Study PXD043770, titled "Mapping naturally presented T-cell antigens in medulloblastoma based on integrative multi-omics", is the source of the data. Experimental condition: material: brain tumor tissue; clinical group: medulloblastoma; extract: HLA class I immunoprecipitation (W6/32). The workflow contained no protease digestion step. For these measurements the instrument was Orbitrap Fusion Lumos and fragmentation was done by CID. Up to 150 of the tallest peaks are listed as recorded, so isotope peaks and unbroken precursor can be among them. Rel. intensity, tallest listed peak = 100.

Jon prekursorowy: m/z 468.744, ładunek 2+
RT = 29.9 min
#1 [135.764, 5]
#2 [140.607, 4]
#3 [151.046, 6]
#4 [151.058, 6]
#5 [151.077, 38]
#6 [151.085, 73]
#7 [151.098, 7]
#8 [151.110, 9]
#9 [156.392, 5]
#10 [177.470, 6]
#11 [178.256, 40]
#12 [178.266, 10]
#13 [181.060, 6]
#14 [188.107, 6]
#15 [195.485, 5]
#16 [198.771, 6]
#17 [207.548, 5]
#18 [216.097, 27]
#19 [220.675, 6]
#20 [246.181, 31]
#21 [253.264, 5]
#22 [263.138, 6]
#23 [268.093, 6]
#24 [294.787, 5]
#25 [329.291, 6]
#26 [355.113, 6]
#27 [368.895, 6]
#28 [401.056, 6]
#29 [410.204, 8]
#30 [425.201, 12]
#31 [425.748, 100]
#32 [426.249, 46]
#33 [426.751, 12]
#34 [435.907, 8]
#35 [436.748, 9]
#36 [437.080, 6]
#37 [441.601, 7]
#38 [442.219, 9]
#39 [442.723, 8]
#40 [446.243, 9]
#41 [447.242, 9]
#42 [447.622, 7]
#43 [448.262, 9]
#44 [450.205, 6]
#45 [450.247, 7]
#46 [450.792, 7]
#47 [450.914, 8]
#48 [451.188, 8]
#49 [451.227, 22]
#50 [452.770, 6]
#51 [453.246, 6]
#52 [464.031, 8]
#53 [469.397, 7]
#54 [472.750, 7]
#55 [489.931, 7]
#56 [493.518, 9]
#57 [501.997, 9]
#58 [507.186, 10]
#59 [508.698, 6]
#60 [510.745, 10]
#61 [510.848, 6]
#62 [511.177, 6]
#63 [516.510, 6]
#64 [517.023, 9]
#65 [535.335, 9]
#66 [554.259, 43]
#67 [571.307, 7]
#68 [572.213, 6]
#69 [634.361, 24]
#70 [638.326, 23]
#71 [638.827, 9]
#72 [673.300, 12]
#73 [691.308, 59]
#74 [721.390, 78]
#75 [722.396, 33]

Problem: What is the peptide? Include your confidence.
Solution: SQSGM(ox)ALKV
Confidence: high, 99%

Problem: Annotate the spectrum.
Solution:
216.097	b2
246.181	y2
410.204	b8++
436.748	prec-CH4SO++
507.186	b5
634.361	y6
673.300	b7-H2O
691.308	b7
721.390	y7
722.396	y7 iso1

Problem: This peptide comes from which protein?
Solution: Retinoic acid-induced protein 2 (RAI2, Q9Y5P3), residues 65 to 73.

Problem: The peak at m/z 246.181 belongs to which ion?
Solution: The peak at m/z 246.181 is the ion y2, which here means the last 2 residues (KV), charge 1+.

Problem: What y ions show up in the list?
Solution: y2, y6 and y7.